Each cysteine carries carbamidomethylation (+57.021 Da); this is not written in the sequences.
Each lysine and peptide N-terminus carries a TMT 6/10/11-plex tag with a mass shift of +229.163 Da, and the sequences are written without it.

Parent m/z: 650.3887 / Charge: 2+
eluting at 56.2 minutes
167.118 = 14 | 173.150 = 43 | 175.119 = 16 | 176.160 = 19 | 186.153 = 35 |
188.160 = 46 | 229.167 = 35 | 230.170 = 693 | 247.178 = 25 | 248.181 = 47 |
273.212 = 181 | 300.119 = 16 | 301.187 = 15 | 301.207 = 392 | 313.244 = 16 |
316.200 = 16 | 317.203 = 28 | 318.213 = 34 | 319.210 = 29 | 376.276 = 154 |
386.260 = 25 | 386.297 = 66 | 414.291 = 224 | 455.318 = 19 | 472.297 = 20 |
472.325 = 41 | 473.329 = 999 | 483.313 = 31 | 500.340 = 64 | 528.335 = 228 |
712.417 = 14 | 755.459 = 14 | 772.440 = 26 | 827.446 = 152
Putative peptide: ALNPSDPK - high, 99%
Mods: only the fixed ones; Formula: C52[13C]8H100N12[15N]2O17; Error: +2.2 ppm; Intensity explained: 85%; Cleavages seen: 6 of 7; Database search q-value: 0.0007; Protein match: Uncharacterized protein (EMIHUDRAFT_433371, R1FUT4); Location: 194-201; Residues the ladder does not order: P4-S5
Fragment matches: 376.276 y1, 473.329 y2, 772.440 y5, 301.207 b1, 414.291 b2, 528.335 b3, 712.417 b5, 827.446 b6, 455.318 y2-H2O, 273.212 a1, 386.297 a2, 500.340 a3, 300.119 PSD internal, 230.170 intact tag

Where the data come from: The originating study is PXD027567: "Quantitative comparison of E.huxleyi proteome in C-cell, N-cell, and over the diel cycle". The biological source of the sample is Emiliania huxleyi. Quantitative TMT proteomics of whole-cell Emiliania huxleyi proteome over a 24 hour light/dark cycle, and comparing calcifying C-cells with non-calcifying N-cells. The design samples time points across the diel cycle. Enzyme used for proteolysis: trypsin. Spectra were acquired by HCD fragmentation; the instrument was Q Exactive HF.